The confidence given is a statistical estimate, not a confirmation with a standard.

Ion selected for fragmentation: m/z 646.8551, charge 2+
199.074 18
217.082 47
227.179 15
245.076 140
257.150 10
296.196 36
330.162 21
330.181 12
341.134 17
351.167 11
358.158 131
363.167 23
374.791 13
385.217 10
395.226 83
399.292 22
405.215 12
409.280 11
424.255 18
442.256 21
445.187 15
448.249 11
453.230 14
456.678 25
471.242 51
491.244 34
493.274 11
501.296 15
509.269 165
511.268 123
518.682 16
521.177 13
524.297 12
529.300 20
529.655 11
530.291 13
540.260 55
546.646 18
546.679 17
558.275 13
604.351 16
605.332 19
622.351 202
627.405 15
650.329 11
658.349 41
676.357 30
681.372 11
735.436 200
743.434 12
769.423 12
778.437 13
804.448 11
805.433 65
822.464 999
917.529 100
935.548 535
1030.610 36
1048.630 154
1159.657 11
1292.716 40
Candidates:
#1 DEILSLINTFK, firm
Precursor error: -5.2 ppm; Bonds covered: 7 of 10; Protein match: SCARB2 protein (SCARB2, A6QQP4); Location: 182-192; Residues the ladder does not order: D1-E2, T9-K11
What each peak is:
ion	m/z
a2	217.08
b2	245.08
a3	330.16
b3	358.16
y3	395.23
b4-H2O	453.23
b4	471.24
y4	509.27
b5-H2O	540.26
b5	558.28
y5-NH3	605.33
y5	622.35
y6	735.44
y7-H2O	804.45
y7-NH3	805.43
y7	822.46
y8-H2O	917.53
y8	935.55
y9-H2O	1030.61
y9	1048.63
y10-H2O	1159.66

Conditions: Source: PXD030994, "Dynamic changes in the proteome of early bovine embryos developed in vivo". Source species: Bos taurus. Sample conditions: strain: Holstein (donor dams); material: pooled embryos; setting: developed in vivo; time: blastocyst. Proteolysis was carried out with trypsin. Tandem mass spectra were obtained on timsTOF Pro.